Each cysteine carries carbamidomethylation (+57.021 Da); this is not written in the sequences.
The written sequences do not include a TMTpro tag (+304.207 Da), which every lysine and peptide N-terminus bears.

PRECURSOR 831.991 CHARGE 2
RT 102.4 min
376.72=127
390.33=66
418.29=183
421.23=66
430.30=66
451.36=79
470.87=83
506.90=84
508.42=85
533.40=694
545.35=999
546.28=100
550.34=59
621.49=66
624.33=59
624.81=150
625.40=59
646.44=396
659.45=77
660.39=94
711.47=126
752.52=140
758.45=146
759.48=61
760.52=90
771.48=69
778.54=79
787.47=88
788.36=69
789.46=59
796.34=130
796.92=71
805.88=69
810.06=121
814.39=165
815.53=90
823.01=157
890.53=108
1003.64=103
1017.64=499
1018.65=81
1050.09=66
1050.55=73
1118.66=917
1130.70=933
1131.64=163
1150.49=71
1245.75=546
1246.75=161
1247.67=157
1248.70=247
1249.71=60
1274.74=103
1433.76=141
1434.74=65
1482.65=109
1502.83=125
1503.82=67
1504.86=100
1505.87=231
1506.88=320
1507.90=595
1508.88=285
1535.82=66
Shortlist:
* IDLPFIDGVTLR [very high]
PTMs: only the fixed ones
Calculated mass: 1661.9677 Da
Explained intensity: 54%
Bond coverage: 7 of 11
Labelled peaks:
376.72=127 "?"
390.33=66 "a1"
418.29=183 "b1"
421.23=66 "?"
430.30=66 "?"
451.36=79 "?"
470.87=83 "?"
506.90=84 "?"
508.42=85 "?"
533.40=694 "b2"
545.35=999 "y5"
546.28=100 "y5 13C"
550.34=59 "?"
621.49=66 "?"
624.33=59 "?"
624.81=150 "?"
625.40=59 "?"
646.44=396 "b3"
659.45=77 "?"
660.39=94 "y6"
711.47=126 "?"
752.52=140 "?"
758.45=146 "?"
759.48=61 "?"
760.52=90 "?"
771.48=69 "?"
778.54=79 "?"
787.47=88 "?"
788.36=69 "?"
789.46=59 "?"
796.34=130 "?"
796.92=71 "?"
805.88=69 "?"
810.06=121 "?"
814.39=165 "?"
815.53=90 "?"
823.01=157 "precursor-H2O 2+"
890.53=108 "b5"
1003.64=103 "b6"
1017.64=499 "y9"
1018.65=81 "y9 13C"
1050.09=66 "?"
1050.55=73 "?"
1118.66=917 "b7"
1130.70=933 "y10"
1131.64=163 "y10 13C"
1150.49=71 "?"
1245.75=546 "y11"
1246.75=161 "y11 13C"
1247.67=157 "?"
1248.70=247 "?"
1249.71=60 "?"
1274.74=103 "b9"
1433.76=141 "?"
1434.74=65 "?"
1482.65=109 "?"
1502.83=125 "?"
1503.82=67 "?"
1504.86=100 "?"
1505.87=231 "?"
1506.88=320 "?"
1507.90=595 "?"
1508.88=285 "?"
1535.82=66 "?"

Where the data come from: Species: Streptomyces formicae. Experimental condition: material: whole-cell biomass; medium: SFM agar; time: 5 days growth. Protein cleavage by trypsin. For these measurements the instrument was Orbitrap Eclipse and fragmentation was done by CID. MS2 resolution: low (0.5 m/z tolerance).